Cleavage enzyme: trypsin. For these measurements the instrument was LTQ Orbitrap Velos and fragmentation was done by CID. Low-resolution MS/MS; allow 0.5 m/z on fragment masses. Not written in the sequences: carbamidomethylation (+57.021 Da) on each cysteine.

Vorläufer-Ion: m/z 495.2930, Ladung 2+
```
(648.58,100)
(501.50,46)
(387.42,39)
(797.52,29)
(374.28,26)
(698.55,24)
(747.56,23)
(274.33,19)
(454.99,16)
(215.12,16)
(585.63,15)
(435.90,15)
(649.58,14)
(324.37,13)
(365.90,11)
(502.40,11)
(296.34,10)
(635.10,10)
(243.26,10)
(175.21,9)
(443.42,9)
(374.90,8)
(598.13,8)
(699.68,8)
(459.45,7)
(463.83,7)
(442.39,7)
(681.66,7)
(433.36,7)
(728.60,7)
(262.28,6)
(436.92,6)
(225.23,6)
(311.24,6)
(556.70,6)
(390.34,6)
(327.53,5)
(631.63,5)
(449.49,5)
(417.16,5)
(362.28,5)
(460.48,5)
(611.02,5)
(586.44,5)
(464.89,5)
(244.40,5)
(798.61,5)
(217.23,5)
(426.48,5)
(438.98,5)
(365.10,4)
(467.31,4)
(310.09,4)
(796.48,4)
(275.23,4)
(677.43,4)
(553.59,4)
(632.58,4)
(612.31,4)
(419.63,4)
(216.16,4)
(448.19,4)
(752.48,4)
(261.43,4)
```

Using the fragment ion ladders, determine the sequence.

The precursor has m/z 495.2930 and charge 2+, which gives a neutral mass of 988.571 Da.

y series, read from the C-terminus, starting from water plus a proton (19.018):
y1 175.21: +156.19 = R
y2 274.33: +99.12 = V
y3 387.42: +113.09 = L/I
y4 501.50: +114.08 = N
y5 648.58: +147.08 = F
y6 747.56: +98.98 = V
Remainder from the last y ion to MH+: 242.02 = a gap, perhaps E + L/I, or K/Q + N

What the steps support is <gap 242.02>VFNLVR; they leave the rest open. L = Leu or Ile.

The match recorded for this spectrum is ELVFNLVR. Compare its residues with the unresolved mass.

The gap of 242.02 is EL, calculated 242.127.
Calculated mass 988.571 Da; observed 988.571 Da.

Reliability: 0.99
Fragment annotation:
175.21 → y1
225.23 → b2-18
243.26 → b2
274.33 → y2
324.37 → b3-18
374.28 → y6^2+
387.42 → y3
501.50 → y4
502.40 → y4 isotope
648.58 → y5
649.58 → y5 isotope
698.55 → b6-18
699.68 → b6-18 isotope
747.56 → y6
797.52 → b7-18